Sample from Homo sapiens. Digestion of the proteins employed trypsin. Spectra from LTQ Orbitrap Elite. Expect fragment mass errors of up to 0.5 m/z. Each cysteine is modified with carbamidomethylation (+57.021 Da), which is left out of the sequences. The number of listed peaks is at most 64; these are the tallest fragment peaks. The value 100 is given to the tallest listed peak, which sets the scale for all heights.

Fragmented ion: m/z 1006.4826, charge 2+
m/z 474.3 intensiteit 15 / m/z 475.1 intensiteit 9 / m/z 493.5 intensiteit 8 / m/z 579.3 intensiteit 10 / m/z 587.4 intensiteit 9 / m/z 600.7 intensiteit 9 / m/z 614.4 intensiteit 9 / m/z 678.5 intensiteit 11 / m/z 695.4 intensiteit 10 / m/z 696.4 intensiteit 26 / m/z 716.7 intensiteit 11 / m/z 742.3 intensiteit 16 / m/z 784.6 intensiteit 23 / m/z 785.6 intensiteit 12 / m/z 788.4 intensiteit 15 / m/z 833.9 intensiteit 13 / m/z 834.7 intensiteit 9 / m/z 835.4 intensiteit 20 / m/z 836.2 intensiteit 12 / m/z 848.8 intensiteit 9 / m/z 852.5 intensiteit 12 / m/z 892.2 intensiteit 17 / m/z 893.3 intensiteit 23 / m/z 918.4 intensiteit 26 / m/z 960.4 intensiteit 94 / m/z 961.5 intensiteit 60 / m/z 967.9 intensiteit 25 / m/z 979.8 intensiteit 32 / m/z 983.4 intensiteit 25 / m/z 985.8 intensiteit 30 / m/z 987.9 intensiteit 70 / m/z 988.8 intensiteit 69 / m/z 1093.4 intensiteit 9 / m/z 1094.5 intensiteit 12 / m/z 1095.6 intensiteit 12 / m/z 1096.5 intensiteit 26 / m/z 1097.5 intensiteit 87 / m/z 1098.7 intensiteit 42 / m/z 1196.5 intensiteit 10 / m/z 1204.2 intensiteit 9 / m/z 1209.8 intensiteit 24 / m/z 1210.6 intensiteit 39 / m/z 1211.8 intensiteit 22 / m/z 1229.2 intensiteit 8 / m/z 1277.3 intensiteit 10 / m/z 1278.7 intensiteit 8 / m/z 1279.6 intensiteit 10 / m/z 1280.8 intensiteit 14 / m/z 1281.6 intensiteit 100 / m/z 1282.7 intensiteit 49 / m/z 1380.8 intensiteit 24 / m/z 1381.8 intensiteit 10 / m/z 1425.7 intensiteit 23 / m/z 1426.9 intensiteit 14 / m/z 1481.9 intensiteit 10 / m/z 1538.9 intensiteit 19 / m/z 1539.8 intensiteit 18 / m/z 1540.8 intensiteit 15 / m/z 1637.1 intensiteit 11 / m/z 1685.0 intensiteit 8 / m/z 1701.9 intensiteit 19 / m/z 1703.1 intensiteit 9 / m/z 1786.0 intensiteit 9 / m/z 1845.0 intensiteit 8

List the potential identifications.
  NLDSTTVAIHDEEIYCK[+4.0251] (confidence 99%)

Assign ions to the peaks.
y10 at 1281.6 | y7 at 960.4 | y8 at 1097.5 | y7 isotope at 961.5 | y10 isotope at 1282.7 | y8 isotope at 1098.7 | y9 at 1210.6 | y11 at 1380.8 | b13 at 1425.7 | y14++ at 835.4 | b14 at 1538.9 | b15 at 1701.9 | b14 isotope at 1539.8 | y3 at 474.3 | y12 at 1481.9 | b12-NH3 at 1279.6 | y11 isotope at 1381.8 | b15 isotope at 1703.1 | y4 at 587.4 | b6-H2O at 614.4 | b12-H2O at 1278.7

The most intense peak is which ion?
The ion y10 gives the peak at m/z 1281.6; it corresponds to the last 10 residues (AIHDEEIYCK), charge 1+.